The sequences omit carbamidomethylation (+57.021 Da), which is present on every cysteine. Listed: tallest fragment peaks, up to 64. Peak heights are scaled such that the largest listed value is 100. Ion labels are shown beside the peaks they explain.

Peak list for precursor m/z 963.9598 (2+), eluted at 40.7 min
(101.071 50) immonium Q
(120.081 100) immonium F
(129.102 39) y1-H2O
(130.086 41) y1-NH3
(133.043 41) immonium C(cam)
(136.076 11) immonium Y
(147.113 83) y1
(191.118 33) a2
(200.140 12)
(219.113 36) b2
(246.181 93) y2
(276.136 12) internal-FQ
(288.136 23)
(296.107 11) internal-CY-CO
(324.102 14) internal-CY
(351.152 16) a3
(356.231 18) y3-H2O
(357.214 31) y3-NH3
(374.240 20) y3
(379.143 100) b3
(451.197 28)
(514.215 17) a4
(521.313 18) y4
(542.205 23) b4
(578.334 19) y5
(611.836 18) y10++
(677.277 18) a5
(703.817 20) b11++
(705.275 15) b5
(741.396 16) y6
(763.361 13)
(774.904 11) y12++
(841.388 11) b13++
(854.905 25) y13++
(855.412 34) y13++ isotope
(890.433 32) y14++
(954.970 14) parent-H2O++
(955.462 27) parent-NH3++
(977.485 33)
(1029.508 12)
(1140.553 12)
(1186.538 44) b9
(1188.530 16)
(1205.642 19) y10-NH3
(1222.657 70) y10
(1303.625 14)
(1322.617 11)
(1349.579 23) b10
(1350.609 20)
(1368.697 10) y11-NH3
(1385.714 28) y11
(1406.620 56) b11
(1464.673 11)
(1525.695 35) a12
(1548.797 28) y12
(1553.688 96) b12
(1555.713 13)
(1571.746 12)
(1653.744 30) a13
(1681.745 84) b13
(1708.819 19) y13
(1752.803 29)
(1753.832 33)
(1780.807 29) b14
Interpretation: FACYYPRVEYGFQVK, probability 0.99
Molecular formula: C92H127N21O23S
Explained intensity: 85%
Order not fixed by the main ion series: P6-E9

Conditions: The sample was sourced from Homo sapiens. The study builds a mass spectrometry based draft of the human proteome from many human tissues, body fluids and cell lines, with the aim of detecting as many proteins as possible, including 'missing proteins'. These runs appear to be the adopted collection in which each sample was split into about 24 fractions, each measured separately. The digest was prepared with trypsin. Fragmentation by HCD.